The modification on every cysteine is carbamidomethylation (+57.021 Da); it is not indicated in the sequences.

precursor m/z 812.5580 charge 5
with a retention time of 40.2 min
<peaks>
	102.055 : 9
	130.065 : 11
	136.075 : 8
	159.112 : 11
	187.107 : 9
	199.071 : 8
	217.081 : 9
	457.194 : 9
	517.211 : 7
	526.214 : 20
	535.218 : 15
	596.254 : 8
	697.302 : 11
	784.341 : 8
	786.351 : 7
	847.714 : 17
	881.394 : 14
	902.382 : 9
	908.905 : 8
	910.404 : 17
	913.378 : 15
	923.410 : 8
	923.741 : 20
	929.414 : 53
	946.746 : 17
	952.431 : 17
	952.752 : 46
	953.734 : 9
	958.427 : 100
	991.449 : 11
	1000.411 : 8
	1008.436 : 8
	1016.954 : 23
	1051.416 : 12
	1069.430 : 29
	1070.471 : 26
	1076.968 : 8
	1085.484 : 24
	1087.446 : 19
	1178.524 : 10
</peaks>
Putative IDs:
#1 GSAGHWTSESSVSGSTGQWHSESGSFRPDSPGSGNARPNN (fairly confident, 90%)
Modifications: none
Calculated mass: 4057.7560 Da
Precursor mass error: -0.6 ppm
Bond coverage: 15 of 39
Protein: Fibrinogen alpha chain (FGA, P02671)
Location: 368-407
Neutral mass: 4057.754 Da
Stretches of unproven order: G1-W6, G17-Q18, S21-E22, S23-N40
What each peak is:
* 908.905 = y18^2+
* 1016.954 = y20^2+
* 1085.484 = y21^2+
* 1178.524 = y22^2+
* 847.714 = y24^3+
* 881.394 = y25^3+
* 910.404 = y26^3+
* 929.414 = y27^3+
* 958.427 = y28^3+
* 991.449 = y29^3+
* 596.254 = b6
* 697.302 = b7
* 784.341 = b8
* 913.378 = b9
* 457.194 = b9^2+
* 1000.411 = b10
* 1087.446 = b11
* 1008.436 = y20-17^2+
* 1076.968 = y21-17^2+
* 1069.430 = b11-18
* 535.218 = b11-18^2+
* 159.112 = int. SV-28
* 187.107 = int. SV
* 199.071 = int. SE-18
* 217.081 = int. SE
* 102.055 = immonium E

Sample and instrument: The sample was prepared from Homo sapiens. Experimental condition: material: ejaculated spermatozoa. Spectra were acquired by HCD fragmentation.